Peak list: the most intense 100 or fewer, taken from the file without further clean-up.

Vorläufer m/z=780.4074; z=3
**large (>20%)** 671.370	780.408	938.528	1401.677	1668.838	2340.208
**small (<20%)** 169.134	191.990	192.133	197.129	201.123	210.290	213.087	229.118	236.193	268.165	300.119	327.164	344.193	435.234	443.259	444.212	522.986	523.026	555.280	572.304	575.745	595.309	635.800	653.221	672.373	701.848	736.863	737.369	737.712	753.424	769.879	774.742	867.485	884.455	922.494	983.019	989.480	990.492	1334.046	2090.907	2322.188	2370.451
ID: VETNKVPVAPDSIGKDGEKQDL [0.90]
Molecular formula: C100H167N27O37; Monoisotopic mass: 2338.2016 Da; Bonds covered: 9 of 21; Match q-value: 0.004; Source protein: Peroxisomal membrane protein PEX13 (PEX13, Q92968); Protein positions: 382-403
Labelled peaks: {"169.134": "internal VP-CO", "197.129": "internal VP", "201.123": "a2", "213.087": "internal PD", "229.118": "b2", "268.165": "internal PVA", "300.119": "internal PDS", "344.193": "internal TNK", "443.259": "internal TNKV", "444.212": "b4", "555.280": "b5-NH3", "572.304": "b5", "595.309": "y11²⁺", "671.370": "b6", "672.373": "b6 M+1", "736.863": "y14²⁺", "774.742": "precursor-NH3³⁺", "780.408": "precursor³⁺", "867.485": "b8", "884.455": "y17²⁺", "938.528": "b9", "983.019": "b19²⁺", "989.480": "y9", "1401.677": "y13", "1668.838": "y16"}

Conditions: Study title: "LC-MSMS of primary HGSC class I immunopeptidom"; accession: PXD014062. Sample origin: Homo sapiens. Survey of the MHC class I immunopeptidome of primary high-grade serous ovarian cancer tumors to find tumor-specific antigens, including those from non-exonic and aberrantly expressed sequences. Each tumor was analysed separately, with some tumors injected twice; there are no treatment or control groups. Tumor homogenized in CHAPS lysis buffer; MHC class I peptides immunoprecipitated with W6/32 antibody beads, dried; nano-LC C18 56-min gradient on Q Exactive HF, data-dependent top-20 MS/MS. The sample: material: ovarian tumor tissue; clinical group: high-grade serous ovarian carcinoma; extract: MHC class I immunoprecipitated peptides (W6/32). Enzyme: none (no digestion step). The experiment used Q Exactive HF as its mass spectrometer.